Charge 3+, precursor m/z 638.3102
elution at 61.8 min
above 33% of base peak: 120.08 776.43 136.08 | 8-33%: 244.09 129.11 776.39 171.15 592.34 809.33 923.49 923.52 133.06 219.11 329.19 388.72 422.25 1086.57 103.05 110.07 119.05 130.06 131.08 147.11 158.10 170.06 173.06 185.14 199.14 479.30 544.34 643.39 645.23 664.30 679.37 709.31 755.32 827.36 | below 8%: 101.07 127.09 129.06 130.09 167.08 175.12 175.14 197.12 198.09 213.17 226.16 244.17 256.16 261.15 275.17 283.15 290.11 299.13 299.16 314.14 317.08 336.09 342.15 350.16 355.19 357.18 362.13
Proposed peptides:
1) DQIGSYYYFPSLGFQK, 0.99
PTMs: none
Formula: C92H125N19O26
Mass error: +2.3 ppm
Explained intensity: 51%
Measured neutral mass: 1911.909 Da
Order taken from the database: D1-Q2, G4-Y6, L12-F14
Peak annotations:
  101.07 imm Q
  120.08 imm F
  136.08 imm Y
  147.11 y1
  244.09 b2
  275.17 y2
  329.19 a3
  357.18 b3
  388.72 y7(2+)
  592.34 y5
  664.30 b6
  679.37 y6
  776.43 y7
  809.33 b7-18
  827.36 b7
  923.49 y8
  1086.57 y9

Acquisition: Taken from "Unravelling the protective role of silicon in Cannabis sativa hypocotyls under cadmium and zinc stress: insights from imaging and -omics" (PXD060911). The material is from Cannabis sativa. Experimental condition: material: hypocotyl; treatment: cadmium + silicon. Cleavage enzyme: trypsin. Setup: TripleTOF 6600, CID.